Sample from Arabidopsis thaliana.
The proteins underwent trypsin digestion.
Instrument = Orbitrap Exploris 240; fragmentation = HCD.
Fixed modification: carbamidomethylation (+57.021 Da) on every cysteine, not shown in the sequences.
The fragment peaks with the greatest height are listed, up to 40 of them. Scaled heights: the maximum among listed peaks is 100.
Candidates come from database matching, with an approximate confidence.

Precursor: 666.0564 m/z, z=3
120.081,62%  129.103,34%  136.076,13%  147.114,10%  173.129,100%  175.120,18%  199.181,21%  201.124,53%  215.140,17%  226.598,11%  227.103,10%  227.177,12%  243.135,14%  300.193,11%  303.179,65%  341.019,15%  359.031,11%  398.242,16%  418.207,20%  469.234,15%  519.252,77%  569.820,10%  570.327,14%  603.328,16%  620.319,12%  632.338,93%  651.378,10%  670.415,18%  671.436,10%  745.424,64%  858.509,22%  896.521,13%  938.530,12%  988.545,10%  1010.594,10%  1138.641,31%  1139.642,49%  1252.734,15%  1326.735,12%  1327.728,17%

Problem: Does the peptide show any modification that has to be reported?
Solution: Negative.

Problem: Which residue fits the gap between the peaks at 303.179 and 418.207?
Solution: A difference of 115.028 is observed; it matches aspartate (D), residue mass 115.027.

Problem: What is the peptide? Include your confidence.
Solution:
#1 SLVEKLPELEILLTDGAR (prob. 99%)

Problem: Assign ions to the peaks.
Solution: 175.120 y1, 303.179 y3, 418.207 y4, 519.252 y5, 632.338 y6, 745.424 y7, 858.509 y8, 1326.735 y12, 201.124 b2, 300.193 b3, 670.415 b6, 896.521 b8, 1138.641 b10, 569.820 b10^2+, 173.129 a2, 199.181 int(IL-CO), 215.140 int(LT), 227.103 int(PE), 227.177 int(IL), 243.135 int(EL), 469.234 int(PELE), 570.327 b10^2+ isotope, 1327.728 y12 isotope

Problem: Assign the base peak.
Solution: Peak at m/z 173.129, assigned a2: the first 2 residues (SL), charge 1+, minus CO.

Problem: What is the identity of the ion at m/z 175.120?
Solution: At m/z 175.120 the ion is y1, which denotes the last residue (R), charge 1+.

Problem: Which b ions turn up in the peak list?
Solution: b2, b3, b6, b8 and b10.